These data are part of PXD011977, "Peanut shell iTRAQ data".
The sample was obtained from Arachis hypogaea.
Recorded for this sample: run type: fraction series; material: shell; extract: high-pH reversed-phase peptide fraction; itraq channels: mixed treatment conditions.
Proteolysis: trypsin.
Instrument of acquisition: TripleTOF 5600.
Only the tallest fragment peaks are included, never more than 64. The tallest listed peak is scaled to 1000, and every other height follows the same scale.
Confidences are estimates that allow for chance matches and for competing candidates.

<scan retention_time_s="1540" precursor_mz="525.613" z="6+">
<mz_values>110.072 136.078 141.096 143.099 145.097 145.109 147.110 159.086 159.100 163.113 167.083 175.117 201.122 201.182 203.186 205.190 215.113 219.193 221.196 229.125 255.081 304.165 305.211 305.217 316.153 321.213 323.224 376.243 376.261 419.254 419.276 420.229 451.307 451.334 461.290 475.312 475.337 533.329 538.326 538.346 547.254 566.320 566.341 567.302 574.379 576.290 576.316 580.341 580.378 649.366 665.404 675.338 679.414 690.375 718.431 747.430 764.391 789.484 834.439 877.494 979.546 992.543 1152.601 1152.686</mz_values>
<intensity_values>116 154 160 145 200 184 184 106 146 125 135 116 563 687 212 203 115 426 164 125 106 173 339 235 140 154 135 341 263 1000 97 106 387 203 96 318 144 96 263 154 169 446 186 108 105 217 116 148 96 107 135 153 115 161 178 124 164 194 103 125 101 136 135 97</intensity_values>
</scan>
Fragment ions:
| m/z | ion |
|---|---|
| 419.254 | b1 |
| 566.320 | b2 |
| 305.211 | intact tag |
| 538.326 | a2 |
| 576.290 | y7^2+ |
| 718.431 | internal LGDK[+304.2054] |
| 304.165 | y2 |
| 547.254 | y4 |
| 690.375 | y9^2+ |
| 316.153 | internal DIS |
| 665.404 | b3 |
| 175.117 | y1 |
| 567.302 | y7-H2O^2+ |
| 979.546 | y5 |
Top candidate: [+304.2054]-NFVDISK[+304.2054]EDLDLGDK[+304.2054]NEER - confident, 99%
Bond coverage: 9 of 18 | Precursor neutral mass: 3147.634 Da | Order taken from the database: D4-L10, D11-L12, G13-D14, N16-E17